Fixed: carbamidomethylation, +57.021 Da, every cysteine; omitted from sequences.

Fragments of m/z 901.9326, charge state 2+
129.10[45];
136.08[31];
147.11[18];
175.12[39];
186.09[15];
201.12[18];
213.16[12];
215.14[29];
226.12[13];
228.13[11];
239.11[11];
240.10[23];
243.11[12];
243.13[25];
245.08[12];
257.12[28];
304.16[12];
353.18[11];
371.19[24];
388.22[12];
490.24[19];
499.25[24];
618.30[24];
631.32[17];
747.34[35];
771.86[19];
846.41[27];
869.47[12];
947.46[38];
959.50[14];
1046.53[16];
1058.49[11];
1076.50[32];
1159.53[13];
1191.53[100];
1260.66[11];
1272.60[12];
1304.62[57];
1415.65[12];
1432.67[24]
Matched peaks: 175.12 (y1+) | 304.16 (y2+) | 490.24 (y3+) | 618.30 (y4+) | 747.34 (y5+) | 846.41 (y6+) | 947.46 (y7+) | 1076.50 (y8+) | 1191.53 (y9+) | 1304.62 (y10+) | 1432.67 (y11+) | 243.13 (b2+) | 371.19 (b3+) | 499.25 (b4+) | 1058.49 (y8-H2O+) | 1415.65 (y11-NH3+) | 771.86 (y12-H2O++) | 353.18 (b3-H2O+) | 215.14 (a2+) | 201.12 (internal TV) | 245.08 (internal DE) | 257.12 (internal QQ)
Call: LEQQIDETVEQWER (99%)
Modifications: none
Chemical formula: C77H119N21O29
Precursor mass error: +1.3 ppm
Bonds covered: 12 of 13
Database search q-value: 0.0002
Order not shown by the fragments: L1-E2

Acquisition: Source species: Pocillopora acuta. Sample conditions: material: whole larvae (pool of 10); time: stage 4 settler. Peptides were generated by digestion with trypsin. These are HCD spectra acquired on Q Exactive HF.